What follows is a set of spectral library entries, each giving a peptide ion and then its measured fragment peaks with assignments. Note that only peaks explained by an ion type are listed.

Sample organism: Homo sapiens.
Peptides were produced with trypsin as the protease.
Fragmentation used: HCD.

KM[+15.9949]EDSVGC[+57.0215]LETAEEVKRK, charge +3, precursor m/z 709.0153
> 102.055 ... 14 [E immonium]
> 129.102 ... 100 [y1-H2O+]
> 133.043 ... 20 [C(cam) immonium]
> 212.139 ... 16 [b2-CH4SO+]
> 218.060 ... 9 [int. GC[+57.0215]]
> 243.134 ... 10 [int. LE]
> 303.213 ... 18 [y2+]
> 430.256 ... 7 [y7++]
> 431.308 ... 10 [y3+]
> 480.779 ... 14 [y8++]
> 520.209 ... 7 [b4+]
> 530.374 ... 11 [y4+]
> 545.299 ... 9 [y9++]
> 659.421 ... 17 [y5+]
> 666.313 ... 24 [y17+++]
> 687.681 ... 95 [precursor-CH4SO+++]
> 703.009 ... 47 [precursor-H2O+++]
> 703.342 ... 87 [precursor-NH3+++]
> 706.309 ... 15 [b6+]
> 763.323 ... 11 [b7+]
> 788.461 ... 30 [y6+]
> 803.419 ... 14 [y14++]
> 859.499 ... 30 [y7+]
> 860.937 ... 12 [y15++]
> 916.448 ... 8 [y16-H2O++]
> 923.357 ... 26 [b8+]
> 925.456 ... 26 [y16++]
> 960.551 ... 43 [y8+]
> 966.973 ... 18 [y17-CH4SO++]
> 990.462 ... 8 [y17-NH3++]
> 998.969 ... 40 [y17++]
> 1036.438 ... 12 [b9+]
> 1089.592 ... 26 [y9+]
> 1165.495 ... 8 [b10+]
> 1202.670 ... 8 [y10+]
> 1419.712 ... 7 [y12+]
How sure: 0.99